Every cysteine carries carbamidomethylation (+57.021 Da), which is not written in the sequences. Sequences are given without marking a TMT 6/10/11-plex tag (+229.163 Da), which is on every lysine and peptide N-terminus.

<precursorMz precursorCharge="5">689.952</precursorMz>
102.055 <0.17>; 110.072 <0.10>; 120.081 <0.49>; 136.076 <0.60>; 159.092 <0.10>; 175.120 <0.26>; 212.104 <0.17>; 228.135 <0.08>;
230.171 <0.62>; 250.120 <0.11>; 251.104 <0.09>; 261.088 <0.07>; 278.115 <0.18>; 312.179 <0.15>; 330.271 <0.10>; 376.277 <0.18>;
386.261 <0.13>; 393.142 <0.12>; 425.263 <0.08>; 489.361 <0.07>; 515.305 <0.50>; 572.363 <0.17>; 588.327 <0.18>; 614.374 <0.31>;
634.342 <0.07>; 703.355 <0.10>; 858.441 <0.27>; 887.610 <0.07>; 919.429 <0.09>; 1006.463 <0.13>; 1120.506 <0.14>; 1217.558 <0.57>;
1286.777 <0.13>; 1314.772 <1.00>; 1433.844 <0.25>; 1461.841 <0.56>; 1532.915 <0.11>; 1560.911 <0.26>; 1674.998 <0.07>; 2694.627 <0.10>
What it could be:
1. GLDVEDVKFVINYDYPNSSEDYIHR 0.99
Calculated monoisotopic mass: 3444.7243 Da
Matched intensity: 88%
Protein match: Probable ATP-dependent RNA helicase DDX5 (DDX5, P17844)
Ion assignments: [(1314.772, "b8+"), (230.171, "intact tag"), (136.076, "immonium Y"), (1217.558, "y10+"), (1461.841, "b9+"), (515.305, "b3+"), (120.081, "immonium F"), (614.374, "b4+"), (858.441, "b6+"), (1560.911, "b10+"), (175.120, "y1+"), (1433.844, "a9+"), (588.327, "y4+"), (278.115, "internal NY"), (102.055, "immonium E"), (572.363, "internal DVK"), (212.104, "internal PN"), (312.179, "y2+"), (1120.506, "y9+"), (1006.463, "y8+"), (1286.777, "a8+"), (393.142, "internal NYD"), (250.120, "internal NY-CO"), (1532.915, "a10+"), (110.072, "immonium H"), (703.355, "y5+"), (919.429, "y7+"), (228.135, "internal IN"), (425.263, "y3+")]

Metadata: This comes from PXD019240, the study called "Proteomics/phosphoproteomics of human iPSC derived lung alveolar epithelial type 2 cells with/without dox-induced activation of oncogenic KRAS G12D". Species of origin: Homo sapiens. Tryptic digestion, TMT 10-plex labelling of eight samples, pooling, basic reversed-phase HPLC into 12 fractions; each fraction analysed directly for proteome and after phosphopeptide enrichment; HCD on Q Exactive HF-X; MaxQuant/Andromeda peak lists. Experimental condition: strain: iPSC line with NKX2-1 GFP and SFTPC tdTomato reporters; material: iPSC-derived alveolar epithelial type 2 cells; genotype: doxycycline-inducible KRAS G12D in AAVS1; extract: whole proteome; tmt mix: doxycycline vs vehicle. The proteins were cleaved with trypsin. The experiment used Q Exactive HF-X as its mass spectrometer. Where isotope peaks gave a fragment's charge, it was converted to its singly charged m/z.